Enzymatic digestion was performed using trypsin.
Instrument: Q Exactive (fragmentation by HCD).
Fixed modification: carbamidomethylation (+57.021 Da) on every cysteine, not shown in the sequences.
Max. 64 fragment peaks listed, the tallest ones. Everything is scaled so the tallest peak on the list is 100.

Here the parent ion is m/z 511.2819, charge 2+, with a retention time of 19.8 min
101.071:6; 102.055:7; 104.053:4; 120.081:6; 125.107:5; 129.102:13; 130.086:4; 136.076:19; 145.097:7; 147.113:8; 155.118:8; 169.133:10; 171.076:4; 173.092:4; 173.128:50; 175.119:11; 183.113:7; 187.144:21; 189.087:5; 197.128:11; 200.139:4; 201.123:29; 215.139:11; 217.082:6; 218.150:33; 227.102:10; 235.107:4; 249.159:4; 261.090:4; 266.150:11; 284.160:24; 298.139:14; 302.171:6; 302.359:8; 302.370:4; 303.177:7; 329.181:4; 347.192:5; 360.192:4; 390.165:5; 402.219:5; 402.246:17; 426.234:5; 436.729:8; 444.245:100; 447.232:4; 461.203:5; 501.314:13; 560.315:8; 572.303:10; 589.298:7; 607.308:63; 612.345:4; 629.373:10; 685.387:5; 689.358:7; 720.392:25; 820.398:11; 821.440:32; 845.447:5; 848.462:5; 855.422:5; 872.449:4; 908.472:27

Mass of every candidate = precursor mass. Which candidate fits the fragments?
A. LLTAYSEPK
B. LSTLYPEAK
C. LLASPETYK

B, LSTLYPEAK.

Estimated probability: 0.99
Labelled peaks:
y1: 147.113
y2: 218.150
y3: 347.192
y4: 444.245
y5: 607.308
y6: 720.392
y7: 821.440
y8: 908.472
b2: 201.123
b3: 302.171
y1-18: 129.102
y1-17: 130.086
y2-18: 200.139
y3-18: 329.181
y4-18: 426.234
y5-18: 589.298
y7-18^2: 402.219
b2-18: 183.113
b3-18: 284.160
a2: 173.128
int ST-18: 171.076
int TL-28: 187.144
int ST: 189.087
int TL-18: 197.128
int TL: 215.139
int PE: 227.102
int PEA: 298.139
int YPE: 390.165
int YPEA: 461.203
imm E: 102.055
imm Y: 136.076